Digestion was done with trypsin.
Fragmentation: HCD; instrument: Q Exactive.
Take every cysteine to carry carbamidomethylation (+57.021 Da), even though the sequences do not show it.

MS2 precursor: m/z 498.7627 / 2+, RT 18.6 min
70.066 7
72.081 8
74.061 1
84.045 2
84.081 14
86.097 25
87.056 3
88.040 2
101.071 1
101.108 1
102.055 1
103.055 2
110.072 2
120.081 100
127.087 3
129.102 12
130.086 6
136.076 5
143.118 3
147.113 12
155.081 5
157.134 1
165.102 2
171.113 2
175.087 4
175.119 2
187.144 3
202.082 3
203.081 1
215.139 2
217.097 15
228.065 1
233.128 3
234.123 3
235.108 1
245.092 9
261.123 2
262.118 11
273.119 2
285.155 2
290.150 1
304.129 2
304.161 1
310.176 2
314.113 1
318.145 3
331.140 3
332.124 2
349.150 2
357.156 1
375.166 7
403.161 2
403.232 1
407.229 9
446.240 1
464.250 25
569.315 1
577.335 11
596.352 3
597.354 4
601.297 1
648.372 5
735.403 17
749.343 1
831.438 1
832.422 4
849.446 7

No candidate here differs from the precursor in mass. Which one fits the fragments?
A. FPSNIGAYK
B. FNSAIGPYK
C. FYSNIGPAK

Answer B: FNSAIGPYK.

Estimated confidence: 0.99
Identified fragments: imm P (70.07), imm K-NH3 (84.08), imm L/I (86.10), imm N (87.06), imm K (101.11), imm F (120.08), GP-CO internal (127.09), y1-H2O (129.10), y1-NH3 (130.09), imm Y (136.08), IG-CO internal (143.12), y1 (147.11), GP internal (155.08), IG internal (171.11), NS internal (202.08), PY-CO internal (233.13), a2 (234.12), b2-NH3 (245.09), PY internal (261.12), b2 (262.12), NSA internal (273.12), y2 (310.18), GPY internal (318.15), b3-H2O (331.14), b3-NH3 (332.12), b3 (349.15), b4-NH3 (403.16), y3 (407.23), y4-H2O (446.24), y4 (464.25), y5 (577.34), y6 (648.37), y7 (735.40), y8-H2O (831.44), y8-NH3 (832.42), y8 (849.45)